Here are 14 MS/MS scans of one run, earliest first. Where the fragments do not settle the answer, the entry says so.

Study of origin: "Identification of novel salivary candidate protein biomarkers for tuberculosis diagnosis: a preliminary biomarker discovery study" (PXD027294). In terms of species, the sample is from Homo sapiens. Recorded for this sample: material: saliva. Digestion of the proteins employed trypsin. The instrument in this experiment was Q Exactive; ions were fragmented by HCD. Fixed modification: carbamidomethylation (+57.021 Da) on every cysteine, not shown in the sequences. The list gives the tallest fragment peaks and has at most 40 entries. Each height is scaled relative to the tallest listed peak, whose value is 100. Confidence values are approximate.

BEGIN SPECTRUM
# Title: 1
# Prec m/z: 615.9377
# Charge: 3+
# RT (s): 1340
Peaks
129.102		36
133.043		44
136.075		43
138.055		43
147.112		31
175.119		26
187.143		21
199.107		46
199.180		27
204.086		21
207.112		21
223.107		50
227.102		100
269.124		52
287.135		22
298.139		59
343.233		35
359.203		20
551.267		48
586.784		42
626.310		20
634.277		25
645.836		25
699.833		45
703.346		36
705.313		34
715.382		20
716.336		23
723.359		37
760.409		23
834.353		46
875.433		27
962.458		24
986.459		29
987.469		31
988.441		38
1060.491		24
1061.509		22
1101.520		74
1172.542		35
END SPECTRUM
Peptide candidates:
#1 EGTCPEAPT[Formyl]DECKPVK, probability 40%
Marked peaks:
- 129.102: y1-H2O
- 133.043: imm(C(cam))
- 147.112: y1
- 298.139: internal PEA
- 343.233: y3
- 551.267: y9(2+)
- 586.784: y10(2+)
- 699.833: y12(2+)
- 760.409: y6
- 875.433: y7
- 986.459: y8-H2O
- 987.469: y8-H2O+i
- 1101.520: y9
- 1172.542: y10

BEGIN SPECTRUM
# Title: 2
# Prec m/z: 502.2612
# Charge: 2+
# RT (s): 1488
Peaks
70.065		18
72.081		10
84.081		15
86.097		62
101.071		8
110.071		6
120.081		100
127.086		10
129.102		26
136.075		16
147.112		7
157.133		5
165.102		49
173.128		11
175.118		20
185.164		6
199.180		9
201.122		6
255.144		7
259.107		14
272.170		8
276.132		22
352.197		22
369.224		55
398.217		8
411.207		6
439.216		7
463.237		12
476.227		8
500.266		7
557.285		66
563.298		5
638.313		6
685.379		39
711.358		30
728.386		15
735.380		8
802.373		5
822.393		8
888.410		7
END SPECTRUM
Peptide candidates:
#1 FQK[Carbamyl]GMPPR, probability 90%
Chemical formula: C44H70N14O11S
Marked peaks:
- 70.065: imm(P)
- 101.071: imm(Q)
- 120.081: imm(F)
- 175.118: y1
- 255.144: y2-NH3
- 259.107: b2-NH3
- 272.170: y2
- 276.132: b2
- 352.197: y3-NH3
- 369.224: y3
- 500.266: y4
- 557.285: y5
- 711.358: y6-NH3
- 728.386: y6

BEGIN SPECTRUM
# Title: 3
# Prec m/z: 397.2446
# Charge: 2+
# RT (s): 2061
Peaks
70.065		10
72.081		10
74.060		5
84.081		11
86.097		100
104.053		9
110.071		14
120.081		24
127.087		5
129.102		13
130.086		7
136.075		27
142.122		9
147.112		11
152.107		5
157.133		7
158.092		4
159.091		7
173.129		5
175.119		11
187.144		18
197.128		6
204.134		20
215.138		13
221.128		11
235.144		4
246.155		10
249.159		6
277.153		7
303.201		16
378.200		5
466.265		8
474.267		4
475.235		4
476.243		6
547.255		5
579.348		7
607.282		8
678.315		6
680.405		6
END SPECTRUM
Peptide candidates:
#1 LTLYVGK, probability 99%
Chemical formula: C38H64N8O10
Marked peaks:
- 72.081: imm(V)
- 74.060: imm(T)
- 84.081: imm(K-NH3)
- 86.097: imm(L/I)
- 129.102: y1-H2O
- 130.086: y1-NH3
- 136.075: imm(Y)
- 147.112: y1
- 187.144: a2
- 197.128: b2-H2O
- 204.134: y2
- 215.138: b2
- 249.159: internal LY-CO
- 277.153: internal LY
- 303.201: y3
- 378.200: internal TLY
- 466.265: y4
- 579.348: y5

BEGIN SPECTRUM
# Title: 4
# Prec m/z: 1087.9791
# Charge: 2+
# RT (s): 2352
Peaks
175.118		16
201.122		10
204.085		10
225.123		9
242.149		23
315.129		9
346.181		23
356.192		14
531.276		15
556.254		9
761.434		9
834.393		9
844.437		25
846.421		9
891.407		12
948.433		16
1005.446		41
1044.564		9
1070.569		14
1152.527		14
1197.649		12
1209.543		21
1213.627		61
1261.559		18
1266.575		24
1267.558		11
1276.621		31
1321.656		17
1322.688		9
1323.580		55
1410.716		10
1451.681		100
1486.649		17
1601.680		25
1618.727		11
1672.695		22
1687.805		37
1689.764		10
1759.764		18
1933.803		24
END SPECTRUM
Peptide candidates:
#1 LQSSSAS[Formyl]YGGGFGGGSCQLGGGR, probability 90%
Chemical formula: C88H135N29O34S
Marked peaks:
- 175.118: y1
- 225.123: b2-NH3
- 242.149: b2
- 346.181: y4
- 356.192: internal QLGG
- 834.393: y8
- 891.407: y9
- 948.433: y10
- 1005.446: y11
- 1152.527: y12
- 1209.543: y13
- 1266.575: y14
- 1323.580: y15
- 1486.649: y16
- 1601.680: y17
- 1672.695: y18
- 1759.764: y19
- 1933.803: y21

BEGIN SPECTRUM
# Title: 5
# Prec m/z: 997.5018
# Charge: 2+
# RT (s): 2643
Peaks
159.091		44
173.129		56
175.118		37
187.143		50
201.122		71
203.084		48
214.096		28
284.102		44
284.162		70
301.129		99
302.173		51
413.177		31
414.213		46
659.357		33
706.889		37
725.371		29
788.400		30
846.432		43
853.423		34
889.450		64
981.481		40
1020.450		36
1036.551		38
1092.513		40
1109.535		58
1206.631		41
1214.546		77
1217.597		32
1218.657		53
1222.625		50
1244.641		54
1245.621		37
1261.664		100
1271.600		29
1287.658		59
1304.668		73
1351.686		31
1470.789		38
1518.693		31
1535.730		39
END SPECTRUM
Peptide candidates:
#1 ETKWNLLQQQTTTTSSK, probability 80%
Marked peaks:
- 159.091: imm(W)
- 659.357: y12-H2O(2+)
- 725.371: y7
- 853.423: y8
- 981.481: y9
- 1092.513: y10-NH3
- 1109.535: y10
- 1222.625: y11

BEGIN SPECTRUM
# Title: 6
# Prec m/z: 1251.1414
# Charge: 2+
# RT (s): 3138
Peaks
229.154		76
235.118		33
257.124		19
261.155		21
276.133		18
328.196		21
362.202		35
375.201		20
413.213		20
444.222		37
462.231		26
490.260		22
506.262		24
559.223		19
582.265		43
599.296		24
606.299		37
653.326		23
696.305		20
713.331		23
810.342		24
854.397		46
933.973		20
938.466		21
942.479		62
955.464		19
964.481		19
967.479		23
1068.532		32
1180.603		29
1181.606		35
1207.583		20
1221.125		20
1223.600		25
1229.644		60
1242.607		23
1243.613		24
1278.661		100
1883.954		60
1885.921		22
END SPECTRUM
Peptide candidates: unknown

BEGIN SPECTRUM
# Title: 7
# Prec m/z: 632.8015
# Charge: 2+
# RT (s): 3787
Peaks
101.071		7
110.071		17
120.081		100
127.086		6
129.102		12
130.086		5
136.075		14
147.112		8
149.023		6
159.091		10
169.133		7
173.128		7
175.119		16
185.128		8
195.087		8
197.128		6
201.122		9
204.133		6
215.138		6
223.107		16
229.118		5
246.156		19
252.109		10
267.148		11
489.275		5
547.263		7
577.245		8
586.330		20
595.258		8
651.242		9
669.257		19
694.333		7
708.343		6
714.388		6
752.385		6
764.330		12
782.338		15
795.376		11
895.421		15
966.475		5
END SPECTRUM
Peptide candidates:
#1 HNESNSILFFG, probability 99%
Chemical formula: C57H81N15O18
Marked peaks:
- 110.071: imm(H)
- 120.081: imm(F)
- 173.128: internal SI-CO
- 201.122: internal SI
- 223.107: y2
- 252.109: b2
- 651.242: b6-H2O
- 669.257: b6
- 764.330: b7-H2O
- 782.338: b7
- 895.421: b8

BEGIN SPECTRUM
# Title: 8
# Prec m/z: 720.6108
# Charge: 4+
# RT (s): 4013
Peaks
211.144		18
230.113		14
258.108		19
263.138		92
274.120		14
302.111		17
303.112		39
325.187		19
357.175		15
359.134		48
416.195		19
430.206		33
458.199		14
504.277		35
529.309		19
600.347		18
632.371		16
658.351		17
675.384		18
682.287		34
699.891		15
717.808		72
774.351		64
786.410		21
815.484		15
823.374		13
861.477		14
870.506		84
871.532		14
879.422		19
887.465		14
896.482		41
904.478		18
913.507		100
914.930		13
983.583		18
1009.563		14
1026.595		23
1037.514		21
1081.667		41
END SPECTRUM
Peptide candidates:
#1 KGETFSCMVGHEALPLAFTQK[Carbamyl]TIDR, probability 40%
Marked peaks:
- 504.277: y4
- 658.351: y5-NH3
- 675.384: y5
- 682.287: b12(2+)
- 717.808: b13(2+)
- 774.351: b14(2+)
- 786.410: y6-NH3
- 879.422: b16(2+)
- 887.465: y7-NH3
- 904.478: y7
- 914.930: b17(2+)

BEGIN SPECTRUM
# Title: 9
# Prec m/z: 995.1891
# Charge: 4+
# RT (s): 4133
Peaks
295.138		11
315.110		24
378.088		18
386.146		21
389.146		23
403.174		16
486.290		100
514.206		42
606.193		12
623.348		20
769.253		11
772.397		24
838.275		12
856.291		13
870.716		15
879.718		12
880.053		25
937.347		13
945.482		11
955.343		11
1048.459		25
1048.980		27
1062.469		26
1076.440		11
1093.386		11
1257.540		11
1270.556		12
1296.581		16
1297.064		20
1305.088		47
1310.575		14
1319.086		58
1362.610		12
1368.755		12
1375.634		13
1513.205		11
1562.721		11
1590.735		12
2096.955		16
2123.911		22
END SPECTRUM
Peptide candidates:
#1 DLCGCYSVSSVLPGCAQPWNHGET[Formyl]FTCTAAHPELK, probability 10%
#2 DLCGCYSVSSVLPGCAQPWNHGETFT[Formyl]CTAAHPELK, probability 10%
#3 DLCGCYSVSSVLPGCAQPWNHGETFTCT[Formyl]AAHPELK, probability 10%
Marked peaks (top candidate):
- 315.110: internal PGC
- 378.088: internal CGC
- 386.146: internal PGCA
- 389.146: b3
- 486.290: y4
- 514.206: internal PGCAQ
- 606.193: b5
- 623.348: y5
- 769.253: b6
- 838.275: b7-H2O
- 856.291: b7
- 879.718: y23(3+)
- 880.053: y23(3+)+i
- 937.347: b8-H2O
- 955.343: b8
- 1062.469: y18(2+)
- 1270.556: y22(2+)
- 1310.575: y23-NH3(2+)
- 1319.086: y23(2+)
- 1375.634: y24(2+)
- 2123.911: y18

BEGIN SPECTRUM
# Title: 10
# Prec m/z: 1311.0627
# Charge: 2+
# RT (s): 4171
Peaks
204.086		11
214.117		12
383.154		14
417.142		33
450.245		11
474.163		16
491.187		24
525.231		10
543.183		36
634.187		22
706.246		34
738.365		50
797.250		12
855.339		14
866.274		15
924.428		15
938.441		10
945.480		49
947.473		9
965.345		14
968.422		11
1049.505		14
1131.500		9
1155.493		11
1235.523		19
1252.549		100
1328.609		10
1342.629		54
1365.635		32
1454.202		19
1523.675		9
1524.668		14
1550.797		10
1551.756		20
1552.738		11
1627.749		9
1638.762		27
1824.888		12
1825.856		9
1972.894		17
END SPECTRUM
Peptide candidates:
#1 [Formyl]-DLCGCYSVSSVLPGCAEPWNHGK, probability 90%
Chemical formula: C111H165N31O37S3
Marked peaks:
- 417.142: b3
- 474.163: b4
- 634.187: b5
- 738.365: y6
- 797.250: b6
- 866.274: b7-H2O
- 938.441: y8
- 965.345: b8-H2O
- 1155.493: y10
- 1235.523: y11-NH3
- 1252.549: y11
- 1365.635: y12
- 1551.756: y14
- 1638.762: y15
- 1824.888: y17

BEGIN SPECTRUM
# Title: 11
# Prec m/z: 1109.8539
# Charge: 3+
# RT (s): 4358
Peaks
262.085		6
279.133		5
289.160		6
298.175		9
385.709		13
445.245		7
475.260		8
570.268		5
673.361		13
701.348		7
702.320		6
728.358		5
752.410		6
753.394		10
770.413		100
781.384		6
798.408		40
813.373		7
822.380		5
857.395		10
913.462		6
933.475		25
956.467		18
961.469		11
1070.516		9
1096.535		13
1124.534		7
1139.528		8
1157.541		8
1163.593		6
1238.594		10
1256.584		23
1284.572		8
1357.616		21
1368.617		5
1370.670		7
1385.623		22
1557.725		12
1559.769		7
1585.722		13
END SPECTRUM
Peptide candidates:
#1 SPIFGPEEVNSVEGNSVS[Formyl]ITCYYPPTSVNR, probability 60%
#2 SPIFGPEEVNSVEGNS[Formyl]VSITCYYPPTSVNR, probability 15%
#3 SPIFGPEEVNSVEGNSVSIT[Formyl]CYYPPTSVNR, probability 10%
Marked peaks (top candidate):
- 262.085: internal TC
- 289.160: y2
- 298.175: b3
- 385.709: y7(2+)
- 445.245: b4
- 475.260: y4
- 673.361: y6
- 728.358: b7
- 752.410: y7-H2O
- 753.394: y7-NH3
- 770.413: y7
- 857.395: b8
- 933.475: y8
- 956.467: b9
- 1070.516: b10
- 1096.535: y9
- 1139.528: b11-H2O
- 1157.541: b11
- 1238.594: b12-H2O
- 1357.616: y11
- 1368.617: b13-NH3
- 1585.722: y13

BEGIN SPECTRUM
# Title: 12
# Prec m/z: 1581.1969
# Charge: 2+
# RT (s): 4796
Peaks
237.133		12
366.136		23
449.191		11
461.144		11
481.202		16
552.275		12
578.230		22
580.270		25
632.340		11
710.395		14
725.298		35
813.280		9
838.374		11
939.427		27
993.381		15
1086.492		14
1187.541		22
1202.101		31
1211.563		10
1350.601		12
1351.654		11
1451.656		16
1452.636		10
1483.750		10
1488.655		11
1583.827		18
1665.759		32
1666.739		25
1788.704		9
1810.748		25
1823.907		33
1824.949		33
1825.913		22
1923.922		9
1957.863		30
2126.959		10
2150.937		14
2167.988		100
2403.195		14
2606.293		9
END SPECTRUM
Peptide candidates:
#1 IEDENDNYPIFTEETYTFTIFENCR with an M+1 precursor, probability 99%
Chemical formula: C140H198N32O50S
Marked peaks:
- 449.191: y3
- 578.230: y4
- 725.298: y5
- 813.280: b7-NH3
- 838.374: y6
- 939.427: y7
- 993.381: b8
- 1086.492: y8
- 1187.541: y9
- 1350.601: y10
- 1451.656: y11
- 1810.748: b15
- 1957.863: y15
- 2150.937: y17-NH3
- 2167.988: y17

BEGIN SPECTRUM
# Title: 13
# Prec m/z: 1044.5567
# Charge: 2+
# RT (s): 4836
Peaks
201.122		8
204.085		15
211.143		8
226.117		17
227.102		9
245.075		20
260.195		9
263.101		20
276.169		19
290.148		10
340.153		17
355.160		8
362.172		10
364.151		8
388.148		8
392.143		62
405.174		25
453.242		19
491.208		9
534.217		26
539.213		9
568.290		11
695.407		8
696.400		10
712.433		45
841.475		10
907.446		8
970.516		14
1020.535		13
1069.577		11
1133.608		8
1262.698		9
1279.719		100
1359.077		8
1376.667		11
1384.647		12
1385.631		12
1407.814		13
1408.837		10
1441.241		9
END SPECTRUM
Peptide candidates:
#1 [Carbamyl]-VFDEFKPLVEEPQNLIK, probability 85%
Chemical formula: C97H150N22O29
Marked peaks:
- 211.143: internal PL
- 226.117: internal PQ
- 227.102: internal EP
- 245.075: internal DE
- 260.195: y2
- 263.101: internal FD
- 276.169: internal FK
- 290.148: b2
- 355.160: internal EPQ
- 392.143: internal FDE
- 405.174: b3
- 453.242: internal PQNL
- 534.217: b4
- 539.213: internal FDEF
- 695.407: y6-NH3
- 712.433: y6
- 841.475: y7
- 970.516: y8
- 1069.577: y9
- 1262.698: y11-NH3
- 1279.719: y11
- 1376.667: b11
- 1407.814: y12

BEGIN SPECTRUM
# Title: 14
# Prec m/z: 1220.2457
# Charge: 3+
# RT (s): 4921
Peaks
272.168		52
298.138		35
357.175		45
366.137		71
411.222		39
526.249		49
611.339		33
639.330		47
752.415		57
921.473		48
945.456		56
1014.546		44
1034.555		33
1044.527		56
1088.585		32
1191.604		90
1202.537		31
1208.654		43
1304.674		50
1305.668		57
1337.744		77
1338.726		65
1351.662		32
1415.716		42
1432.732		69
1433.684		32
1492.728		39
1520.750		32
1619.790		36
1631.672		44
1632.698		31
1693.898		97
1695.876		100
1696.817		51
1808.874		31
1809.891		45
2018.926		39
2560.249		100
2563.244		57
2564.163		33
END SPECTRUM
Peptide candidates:
#1 YLCGAHSDGQLQEGS[Formyl]PIQAWQLFVNEESTIPR, probability 35%
Marked peaks:
- 272.168: y2
- 945.456: y8
- 1014.546: y17(2+)
- 1044.527: y9
- 1191.604: y10
- 1202.537: b11
- 1304.674: y11
- 1305.668: y11+i
- 1415.716: y12-NH3
- 1432.732: y12
- 1631.672: b15